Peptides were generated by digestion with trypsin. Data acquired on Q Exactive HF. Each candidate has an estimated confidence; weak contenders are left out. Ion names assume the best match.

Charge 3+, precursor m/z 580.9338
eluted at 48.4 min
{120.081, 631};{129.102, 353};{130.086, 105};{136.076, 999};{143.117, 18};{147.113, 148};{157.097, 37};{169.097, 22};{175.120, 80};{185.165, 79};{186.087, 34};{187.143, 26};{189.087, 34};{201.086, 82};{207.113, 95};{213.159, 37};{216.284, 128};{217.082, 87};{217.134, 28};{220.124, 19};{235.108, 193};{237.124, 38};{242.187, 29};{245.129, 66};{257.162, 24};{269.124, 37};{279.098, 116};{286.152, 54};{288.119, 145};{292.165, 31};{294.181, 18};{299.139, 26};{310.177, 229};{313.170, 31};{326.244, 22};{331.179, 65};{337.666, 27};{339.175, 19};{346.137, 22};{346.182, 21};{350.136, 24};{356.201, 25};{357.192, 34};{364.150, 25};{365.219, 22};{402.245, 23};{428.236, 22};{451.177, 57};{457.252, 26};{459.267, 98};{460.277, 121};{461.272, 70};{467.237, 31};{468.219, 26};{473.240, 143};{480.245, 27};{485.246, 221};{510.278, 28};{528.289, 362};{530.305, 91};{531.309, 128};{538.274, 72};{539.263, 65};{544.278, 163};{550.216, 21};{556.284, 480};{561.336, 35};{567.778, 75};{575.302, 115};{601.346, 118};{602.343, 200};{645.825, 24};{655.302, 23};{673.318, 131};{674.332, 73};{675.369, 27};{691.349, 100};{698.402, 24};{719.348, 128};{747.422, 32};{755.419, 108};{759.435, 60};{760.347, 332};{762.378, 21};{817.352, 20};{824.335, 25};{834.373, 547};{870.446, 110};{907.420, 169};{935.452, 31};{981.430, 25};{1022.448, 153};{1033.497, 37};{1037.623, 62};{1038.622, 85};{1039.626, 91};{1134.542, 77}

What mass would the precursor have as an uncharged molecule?
The neutral mass is 1739.780 Da, from (m/z − 1.00728) × 3.

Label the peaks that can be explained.
| m/z | ion |
|---|---|
| 147.113 | y1 +K |
| 310.177 | y2 +Y |
| 473.240 | y3 +Y |
| 237.124 | y3^2 |
| 544.278 | y4 +A |
| 673.318 | y5 +E |
| 760.347 | y6 +S |
| 907.420 | y7 +F |
| 1022.448 | y8 +D |
| 286.152 | b2 +ER |
| 357.192 | b3 +A |
| 485.246 | b4 +Q |
| 556.284 | b5 +A |
| 719.348 | b6 +Y |
| 834.373 | b7 +D |
| 129.102 | y1-18 |
| 130.086 | y1-17 |
| 292.165 | y2-18 |
| 655.302 | y5-18 |
| 269.124 | b2-17 |
| 339.175 | b3-18 |
| 467.237 | b4-18 |
| 468.219 | b4-17 |
| 538.274 | b5-18 |
| 539.263 | b5-17 |
| 817.352 | b7-17 |
| 457.252 | a4 |
| 528.289 | a5 |
| 691.349 | a6 |
| 189.087 | SE-28 internal |
| 201.086 | EA internal |
| 207.113 | AY-28 internal |
| 217.082 | SE internal |
| 235.108 | AY internal |
| 279.098 | YD internal |
| 288.119 | SEA internal |
| 346.137 | FSE-18 internal |
| 350.136 | AYD internal |
| 364.150 | FSE internal |
| 120.081 | immonium F |
| 136.076 | immonium Y |

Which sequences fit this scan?
ERAQAYDFSEAYYK
Certainty: 99%
Probable second peptide in the scan: KAMPFVNQNDDDAFK (3+), giving y2 294.181, b3 331.179, y3 365.219, b4 428.236, y4 480.245, b5 575.302